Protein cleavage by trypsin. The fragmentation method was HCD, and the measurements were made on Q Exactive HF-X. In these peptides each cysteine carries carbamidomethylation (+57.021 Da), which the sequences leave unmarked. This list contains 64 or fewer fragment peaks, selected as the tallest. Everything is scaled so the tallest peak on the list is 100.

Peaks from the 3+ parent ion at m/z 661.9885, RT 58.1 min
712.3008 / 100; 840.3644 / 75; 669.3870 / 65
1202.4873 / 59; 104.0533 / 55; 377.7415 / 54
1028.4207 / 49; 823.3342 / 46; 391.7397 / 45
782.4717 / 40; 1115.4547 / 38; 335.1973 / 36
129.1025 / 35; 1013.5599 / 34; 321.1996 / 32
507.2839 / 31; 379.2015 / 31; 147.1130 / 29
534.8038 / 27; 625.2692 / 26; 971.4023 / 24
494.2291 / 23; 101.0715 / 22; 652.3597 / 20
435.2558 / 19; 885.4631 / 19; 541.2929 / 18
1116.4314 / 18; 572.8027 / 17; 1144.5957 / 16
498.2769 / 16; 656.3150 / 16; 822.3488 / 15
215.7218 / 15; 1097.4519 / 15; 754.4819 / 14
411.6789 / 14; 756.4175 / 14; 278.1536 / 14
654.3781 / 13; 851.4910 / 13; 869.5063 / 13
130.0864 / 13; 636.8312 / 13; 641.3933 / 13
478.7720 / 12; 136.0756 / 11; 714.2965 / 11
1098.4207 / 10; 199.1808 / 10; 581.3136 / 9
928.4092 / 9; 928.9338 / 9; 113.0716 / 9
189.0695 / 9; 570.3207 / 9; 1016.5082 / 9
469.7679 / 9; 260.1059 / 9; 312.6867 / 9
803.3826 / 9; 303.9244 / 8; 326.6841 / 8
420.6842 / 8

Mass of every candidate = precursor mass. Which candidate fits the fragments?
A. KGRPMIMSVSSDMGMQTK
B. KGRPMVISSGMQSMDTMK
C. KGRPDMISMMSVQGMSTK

Candidate B.

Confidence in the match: 0.99
What each peak is: [(147.1130, "y1"), (278.1536, "y2"), (379.2015, "y3"), (494.2291, "y4"), (625.2692, "y5"), (712.3008, "y6"), (840.3644, "y7"), (420.6842, "y7^2+"), (971.4023, "y8"), (1028.4207, "y9"), (1115.4547, "y10"), (1202.4873, "y11"), (570.3207, "b5"), (669.3870, "b6"), (335.1973, "b6^2+"), (782.4717, "b7"), (391.7397, "b7^2+"), (869.5063, "b8"), (435.2558, "b8^2+"), (478.7720, "b9^2+"), (1013.5599, "b10"), (507.2839, "b10^2+"), (1144.5957, "b11"), (572.8027, "b11^2+"), (636.8312, "b12^2+"), (803.3826, "b15^2+"), (129.1025, "y1-H2O"), (130.0864, "y1-NH3"), (822.3488, "y7-H2O"), (823.3342, "y7-NH3"), (411.6789, "y7-H2O^2+"), (1097.4519, "y10-H2O"), (1098.4207, "y10-NH3"), (652.3597, "b6-NH3"), (326.6841, "b6-NH3^2+"), (851.4910, "b8-H2O"), (469.7679, "b9-H2O^2+"), (498.2769, "b10-H2O^2+"), (641.3933, "a6"), (754.4819, "a7"), (656.3150, "p-NH3^3+"), (189.0695, "GM internal"), (260.1059, "MQ internal"), (101.0715, "immonium Q"), (104.0533, "immonium M")]